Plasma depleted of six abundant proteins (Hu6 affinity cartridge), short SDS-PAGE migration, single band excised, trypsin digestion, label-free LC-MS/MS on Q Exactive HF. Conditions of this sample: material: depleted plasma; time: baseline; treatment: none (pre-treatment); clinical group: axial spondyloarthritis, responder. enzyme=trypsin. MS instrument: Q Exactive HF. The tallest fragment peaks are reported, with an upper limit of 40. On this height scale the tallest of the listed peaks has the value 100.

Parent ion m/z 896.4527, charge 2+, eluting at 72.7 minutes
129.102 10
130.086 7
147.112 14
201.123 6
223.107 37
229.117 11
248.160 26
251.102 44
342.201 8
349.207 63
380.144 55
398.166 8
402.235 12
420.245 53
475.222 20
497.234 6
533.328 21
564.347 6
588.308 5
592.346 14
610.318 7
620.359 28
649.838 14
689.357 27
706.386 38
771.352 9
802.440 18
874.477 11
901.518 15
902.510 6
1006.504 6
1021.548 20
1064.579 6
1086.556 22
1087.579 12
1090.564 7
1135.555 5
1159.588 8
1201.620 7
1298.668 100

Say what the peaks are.
mz,ion
147.112,y_1
248.160,y_2
349.207,y_3
420.245,y_4
533.328,y_5
620.359,y_6
771.352,y_7
229.117,b_2
342.201,b_3
592.346,b_5
706.386,b_6
874.477,b_8
1021.548,b_9
129.102,y_1-H2O
130.086,y_1-NH3
402.235,y_4-H2O
689.357,b_6-NH3
201.123,a_2
564.347,a_5

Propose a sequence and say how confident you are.
VELLHNPAFC[Trioxidation]SLATTK, probability 90%

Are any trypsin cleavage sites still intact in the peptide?
None.

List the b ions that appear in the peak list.
b2, b3, b5, b6, b8 and b9.

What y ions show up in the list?
y1, y2, y3, y4, y5, y6 and y7.